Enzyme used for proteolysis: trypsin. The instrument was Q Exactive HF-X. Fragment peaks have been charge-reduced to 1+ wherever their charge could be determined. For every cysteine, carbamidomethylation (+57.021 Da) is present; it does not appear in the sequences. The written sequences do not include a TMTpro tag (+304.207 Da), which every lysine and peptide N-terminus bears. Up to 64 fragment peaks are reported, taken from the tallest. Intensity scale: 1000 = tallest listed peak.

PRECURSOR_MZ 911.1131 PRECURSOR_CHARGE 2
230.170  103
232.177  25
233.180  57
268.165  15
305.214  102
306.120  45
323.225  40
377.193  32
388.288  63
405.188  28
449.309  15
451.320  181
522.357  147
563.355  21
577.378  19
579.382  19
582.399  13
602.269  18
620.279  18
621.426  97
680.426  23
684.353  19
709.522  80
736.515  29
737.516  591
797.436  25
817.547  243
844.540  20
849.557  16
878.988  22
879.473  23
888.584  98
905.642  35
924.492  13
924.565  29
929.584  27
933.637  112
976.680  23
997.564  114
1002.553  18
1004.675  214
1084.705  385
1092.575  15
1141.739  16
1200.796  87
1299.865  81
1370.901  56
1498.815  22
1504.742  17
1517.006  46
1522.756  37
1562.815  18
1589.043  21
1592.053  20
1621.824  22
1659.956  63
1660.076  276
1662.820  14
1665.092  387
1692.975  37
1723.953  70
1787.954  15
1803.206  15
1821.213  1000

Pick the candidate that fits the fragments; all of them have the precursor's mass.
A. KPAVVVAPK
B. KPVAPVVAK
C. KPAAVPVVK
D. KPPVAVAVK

It's B: KPVAPVVAK. Matched b and y ions by option: 6 for A, 12 for B, 4 for C and 6 for D.

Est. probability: 0.99
What each peak is: 268.165 = internal PVA, 305.214 = cleaved tag, 451.320 = y1, 522.357 = y2, 563.355 = internal PVAPVV, 621.426 = y3, 709.522 = a1, 737.516 = b1, 817.547 = y5, 888.584 = y6, 905.642 = a3, 933.637 = b3, 976.680 = a4, 1004.675 = b4, 1084.705 = y8, 1200.796 = b6, 1299.865 = b7, 1370.901 = b8, 1821.213 = precursor